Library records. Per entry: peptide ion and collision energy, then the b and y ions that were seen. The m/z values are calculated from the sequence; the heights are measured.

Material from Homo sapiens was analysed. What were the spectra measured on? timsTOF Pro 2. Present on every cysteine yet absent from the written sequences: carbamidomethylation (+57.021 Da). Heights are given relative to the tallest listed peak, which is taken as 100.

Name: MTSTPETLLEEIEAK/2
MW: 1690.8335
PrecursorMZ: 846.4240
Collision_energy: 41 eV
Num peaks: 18
233.095 92 b2+
347.193 27 y3+
421.175 90 b4+
460.277 86 y4+
589.319 85 y5+
647.271 51 b6+
718.362 100 y6+
748.318 61 b7+
831.446 57 y7+
861.402 34 b8+
944.530 80 y8+
974.486 62 b9+
1045.578 57 y9+
1174.620 62 y10+
1271.673 66 y11+
1372.721 64 y12+
1459.753 55 y13+
1474.698 78 b13+

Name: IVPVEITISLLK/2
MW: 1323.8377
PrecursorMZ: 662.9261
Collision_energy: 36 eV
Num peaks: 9
373.281 31 y3+
460.313 43 y4+
538.324 17 b5+
573.397 65 y5+
674.445 21 y6+
787.529 52 y7+
916.571 100 y8+
1015.640 23 y9+
1112.693 81 y10+

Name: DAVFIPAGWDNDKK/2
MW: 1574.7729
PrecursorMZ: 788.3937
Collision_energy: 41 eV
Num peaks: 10
286.140 100 b3+
433.208 57 b4+
546.292 57 b5+
619.305 60 y5+
805.384 38 y6+
862.405 27 y7+
933.442 35 y8+
1030.495 61 y9+
1143.579 47 y10+
1290.648 11 y11+

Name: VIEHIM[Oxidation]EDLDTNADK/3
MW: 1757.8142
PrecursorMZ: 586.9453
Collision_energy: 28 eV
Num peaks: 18
262.140 58 y2+
333.177 18 y3+
370.194 100 b6++
447.220 48 y4+
492.229 72 b8++
548.267 45 y5+
592.345 48 b5+
656.808 49 b11++
663.294 52 y6+
739.381 57 b6+
773.838 84 y13++
776.378 62 y7+
830.380 56 y14++
891.405 32 y8+
983.450 55 b8+
1020.448 33 y9+
1167.483 35 y10+
1312.609 25 b11+

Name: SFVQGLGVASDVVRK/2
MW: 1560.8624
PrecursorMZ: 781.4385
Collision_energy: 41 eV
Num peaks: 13
235.108 56 b2+
334.176 69 b3+
402.282 69 y3+
519.256 74 b5+
632.340 92 b6+
689.362 31 b7+
703.410 76 y6+
774.447 71 y7+
873.515 63 y8+
930.537 66 y9+
1043.621 49 y10+
1100.642 100 y11+
1228.701 63 y12+

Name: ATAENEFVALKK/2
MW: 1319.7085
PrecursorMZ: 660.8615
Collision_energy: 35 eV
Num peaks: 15
275.208 23 y2+
373.172 59 b4+
388.292 69 y3+
459.329 67 y4+
487.215 83 b5+
558.397 94 y5+
616.257 100 b6+
705.466 88 y6+
834.508 27 y7+
862.394 64 b8+
933.431 73 b9+
948.551 60 y8+
1046.515 23 b10+
1077.594 56 y9+
1148.631 54 y10+

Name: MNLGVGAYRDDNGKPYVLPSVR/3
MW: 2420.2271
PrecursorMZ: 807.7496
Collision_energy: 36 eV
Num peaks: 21
359.175 37 b3+
361.219 43 y3+
458.272 34 y4+
515.265 49 b5+
571.356 42 y5+
615.354 51 y11++
670.425 29 y6+
672.867 30 y12++
746.354 16 b14++
808.431 100 y14++
833.488 22 y7+
925.481 50 y16++
930.541 19 y8+
953.992 55 y17++
1032.037 42 y19++
1077.515 24 b10+
1088.579 22 y20++
1124.065 11 b21++
1145.601 28 y21++
1192.542 15 b11+
1491.701 27 b14+

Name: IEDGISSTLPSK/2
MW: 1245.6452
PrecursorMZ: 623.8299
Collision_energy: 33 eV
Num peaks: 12
331.198 87 y3+
358.161 70 b3+
444.282 100 y4+
545.329 62 y5+
615.298 22 b6+
632.361 95 y6+
719.393 63 y7+
803.378 69 b8+
832.477 93 y8+
889.499 63 y9+
1004.526 42 y10+
1133.568 37 y11+

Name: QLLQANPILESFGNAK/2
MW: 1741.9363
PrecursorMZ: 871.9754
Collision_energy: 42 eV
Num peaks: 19
242.150 66 b2+
355.234 63 b3+
389.214 62 y4+
483.293 66 b4+
536.283 32 y5+
554.330 49 b5+
623.315 48 y6+
668.373 63 b6+
752.357 100 y7+
865.441 60 y8+
878.509 33 b8+
978.525 23 y9+
991.594 39 b9+
1075.578 55 y10+
1120.636 52 b10+
1189.621 49 y11+
1260.658 44 y12+
1388.717 95 y13+
1501.801 51 y14+

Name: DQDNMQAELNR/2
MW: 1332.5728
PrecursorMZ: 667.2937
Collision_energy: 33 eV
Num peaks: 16
244.093 33 b2+
289.162 62 y2+
359.120 79 b3+
402.246 52 y3+
473.163 63 b4+
531.289 60 y4+
602.326 84 y5+
604.203 53 b5+
730.384 33 y6+
732.262 52 b6+
803.299 62 b7+
861.425 100 y7+
932.341 31 b8+
975.468 60 y8+
1090.495 41 y9+
1159.468 39 b10+

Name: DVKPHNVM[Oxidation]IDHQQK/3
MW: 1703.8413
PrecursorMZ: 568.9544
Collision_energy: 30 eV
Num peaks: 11
395.714 67 b7++
540.289 50 y4+
577.309 31 b5+
651.817 38 b11++
681.833 100 y11++
691.352 32 b6+
715.846 46 b12++
745.880 71 y12++
768.400 29 y6+
915.435 28 y7+
1128.547 32 y9+

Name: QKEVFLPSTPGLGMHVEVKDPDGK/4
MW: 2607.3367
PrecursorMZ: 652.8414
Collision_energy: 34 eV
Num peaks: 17
416.214 96 y4+
531.241 35 y5+
632.340 58 b5+
656.322 62 y12++
659.336 78 y6+
741.375 58 y14++
745.424 51 b6+
758.404 24 y7+
789.901 100 y15++
811.922 47 b15++
887.447 67 y8+
929.509 27 b8+
932.467 96 y18++
975.511 44 b18++
986.515 37 y9+
1030.557 31 b9+
1062.543 43 y20++

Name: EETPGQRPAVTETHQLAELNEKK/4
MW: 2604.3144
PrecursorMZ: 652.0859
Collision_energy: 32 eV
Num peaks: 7
404.250 64 y3+
631.377 61 y5+
655.857 84 y11++
770.902 85 y13++
831.457 100 y7+
944.541 22 y8+
1101.543 70 b20++

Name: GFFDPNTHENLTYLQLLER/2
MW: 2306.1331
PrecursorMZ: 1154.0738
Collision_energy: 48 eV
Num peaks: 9
417.246 89 y3+
530.330 100 y4+
658.388 71 y5+
678.288 41 b6+
779.336 38 b7+
916.395 65 b8+
934.536 60 y7+
1391.753 50 y11+
1649.759 55 b14+